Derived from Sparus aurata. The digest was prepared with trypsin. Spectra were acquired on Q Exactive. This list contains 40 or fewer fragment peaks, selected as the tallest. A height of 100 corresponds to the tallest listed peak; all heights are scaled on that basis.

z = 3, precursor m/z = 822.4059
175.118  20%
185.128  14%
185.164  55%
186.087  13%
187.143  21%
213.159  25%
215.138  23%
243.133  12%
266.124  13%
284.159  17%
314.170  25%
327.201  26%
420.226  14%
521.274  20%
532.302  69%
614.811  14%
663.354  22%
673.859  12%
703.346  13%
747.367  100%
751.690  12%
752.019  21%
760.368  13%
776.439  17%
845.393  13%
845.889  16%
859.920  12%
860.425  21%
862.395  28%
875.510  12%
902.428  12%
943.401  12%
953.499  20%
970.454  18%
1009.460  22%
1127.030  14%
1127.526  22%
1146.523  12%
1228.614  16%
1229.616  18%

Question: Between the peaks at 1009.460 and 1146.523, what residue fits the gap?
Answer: gap=137.063; residue=histidine (H); residue mass=137.059

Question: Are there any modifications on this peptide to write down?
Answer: Yes: carbamidomethylation on C13 and carbamidomethylation on C20.

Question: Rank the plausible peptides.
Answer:
- LVNAGAHIVGINC[Carbamidomethyl]HFDPETC[Carbamidomethyl]LK, probability 0.99

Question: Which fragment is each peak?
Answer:
y(6): 747.367
a(2): 185.164
y(7): 862.395
b(3): 327.201
b(2): 213.159
y(20)²⁺+i: 1127.526
b(7): 663.354
y(8): 1009.460
b(16)²⁺+i: 860.425
y(20)³⁺+i: 752.019
y(4): 521.274
y(16)²⁺: 970.454
b(8): 776.439
y(14)²⁺+i: 845.889
y(20)²⁺: 1127.030
y(3): 420.226
y(14)²⁺: 845.393
internal NA: 186.087
internal GAH: 266.124
y(9): 1146.523
b(9): 875.510
y(20)³⁺: 751.690
b(16)²⁺: 859.920